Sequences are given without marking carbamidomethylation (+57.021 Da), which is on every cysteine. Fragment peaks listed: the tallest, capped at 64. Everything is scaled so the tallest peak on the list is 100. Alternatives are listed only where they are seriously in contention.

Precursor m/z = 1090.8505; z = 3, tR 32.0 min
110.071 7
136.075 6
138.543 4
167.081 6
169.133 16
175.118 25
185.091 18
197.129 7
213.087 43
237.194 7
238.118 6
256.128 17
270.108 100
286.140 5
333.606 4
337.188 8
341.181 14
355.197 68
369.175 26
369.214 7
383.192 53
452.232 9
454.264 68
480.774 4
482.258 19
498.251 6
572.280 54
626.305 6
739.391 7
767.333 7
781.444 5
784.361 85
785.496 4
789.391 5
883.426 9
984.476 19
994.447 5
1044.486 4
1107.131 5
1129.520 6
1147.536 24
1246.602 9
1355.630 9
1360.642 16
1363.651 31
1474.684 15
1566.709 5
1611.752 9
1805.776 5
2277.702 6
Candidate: VPDGLPSALEQLYM(+15.99)EHNNVYTVPDSYFR
Confidence: good
Formula: C147H216N36O47S
Calculated monoisotopic mass: 3269.5339 Da
Precursor mass error: -1.3 ppm
Fragment assignments: 110.07 is imm. H, 136.08 is imm. Y, 169.13 is a(2), 175.12 is y(1), 197.13 is b(2), 238.12 is internal PSA-18, 256.13 is internal PSA, 270.11 is internal PDG, 286.14 is internal DGL, 341.18 is a(4), 355.20 is internal GLPS, 369.18 is b(4), 369.21 is internal LPSA, 383.19 is internal PDGL, 454.26 is a(5), 482.26 is b(5), 498.25 is internal PSALE, 572.28 is y(4), 767.33 is y(6)-17, 784.36 is y(6), 883.43 is y(7), 984.48 is y(8), 1129.52 is y(9)-18, 1147.54 is y(9), 1246.60 is y(10), 1360.64 is y(11), 1474.68 is y(12), 1611.75 is y(13)

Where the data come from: Biological source: Homo sapiens. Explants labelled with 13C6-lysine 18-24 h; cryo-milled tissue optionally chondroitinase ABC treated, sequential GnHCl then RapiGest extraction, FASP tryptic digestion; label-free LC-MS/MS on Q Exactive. Recorded for this sample: material: normal palmar fascia explant tissue; clinical group: normal (carpal tunnel surgery control). Proteins were proteolysed with trypsin. Measured on Q Exactive.